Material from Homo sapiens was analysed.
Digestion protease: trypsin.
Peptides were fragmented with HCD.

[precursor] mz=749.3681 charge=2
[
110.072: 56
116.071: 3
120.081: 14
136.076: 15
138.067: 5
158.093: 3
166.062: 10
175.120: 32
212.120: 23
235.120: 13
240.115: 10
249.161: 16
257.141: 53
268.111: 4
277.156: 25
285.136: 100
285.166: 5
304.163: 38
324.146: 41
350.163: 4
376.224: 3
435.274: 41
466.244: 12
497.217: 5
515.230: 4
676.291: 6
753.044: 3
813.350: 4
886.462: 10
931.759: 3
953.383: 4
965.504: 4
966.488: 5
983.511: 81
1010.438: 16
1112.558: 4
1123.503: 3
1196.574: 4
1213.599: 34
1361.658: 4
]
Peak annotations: 175.120: y1, 435.274: y3, 886.462: y7, 983.511: y8, 1112.558: y9, 1213.599: y10, 285.136: b2, 515.230: b4, 158.093: y1-NH3, 965.504: y8-H2O, 966.488: y8-NH3, 1196.574: y10-NH3, 497.217: b4-H2O, 257.141: a2, 235.120: internal PH, 110.072: immonium H, 120.081: immonium F
Suggested sequence: HFTQ(deam)PHAQDFLR [99%]
Elemental formula: C68H96N20O19
Calculated monoisotopic mass: 1496.7161 Da
Precursor mass error: +3.7 ppm
Protein match: Malonate--CoA ligase ACSF3, mitochondrial (ACSF3, Q4G176)
Taxon: Homo sapiens
Order not fixed by the main ion series: H1-F2, H6-D9, F10-L11